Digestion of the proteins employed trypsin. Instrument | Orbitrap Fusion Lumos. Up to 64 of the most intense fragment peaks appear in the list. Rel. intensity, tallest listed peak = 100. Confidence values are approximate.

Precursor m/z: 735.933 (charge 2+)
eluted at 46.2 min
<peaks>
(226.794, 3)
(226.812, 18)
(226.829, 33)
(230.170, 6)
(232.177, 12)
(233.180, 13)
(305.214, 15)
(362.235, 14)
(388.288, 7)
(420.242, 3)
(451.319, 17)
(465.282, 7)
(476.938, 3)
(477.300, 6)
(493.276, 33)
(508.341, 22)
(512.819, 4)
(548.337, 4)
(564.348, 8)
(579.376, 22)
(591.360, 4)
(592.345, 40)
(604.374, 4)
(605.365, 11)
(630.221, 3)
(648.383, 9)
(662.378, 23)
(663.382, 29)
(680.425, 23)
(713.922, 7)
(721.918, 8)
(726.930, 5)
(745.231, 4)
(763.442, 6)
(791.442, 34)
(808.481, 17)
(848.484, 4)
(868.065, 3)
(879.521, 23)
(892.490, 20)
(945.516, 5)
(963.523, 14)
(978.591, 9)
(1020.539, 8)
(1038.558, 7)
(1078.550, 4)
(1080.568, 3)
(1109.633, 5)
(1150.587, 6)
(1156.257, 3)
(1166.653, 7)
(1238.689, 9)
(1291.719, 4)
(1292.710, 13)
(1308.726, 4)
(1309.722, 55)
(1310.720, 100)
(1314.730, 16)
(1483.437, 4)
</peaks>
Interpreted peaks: y1 (451.32), y2 (508.34), y3 (579.38), y4 (680.43), y5 (808.48), y6 (879.52), y7 (978.59), y8 (1109.63), b1 (362.24), b2 (493.28), b3 (592.35), b4 (663.38), b5 (791.44), b6 (892.49), b7 (963.52), b8 (1020.54), b7-H2O (945.52), a2 (465.28), a3 (564.35), a5 (763.44), p-H2O(2+) (726.93), tag ion (305.21)
Interpretation: (+304.21)-GMVAQTAGK(+304.21)
Certainty: 0.99
Could also be: none in contention
Monoisotopic mass: 1469.8521 Da; Share of listed intensity explained: 47%; Backbone bonds with an ion: 8 of 8; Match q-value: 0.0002; Residues whose order the peaks leave open: none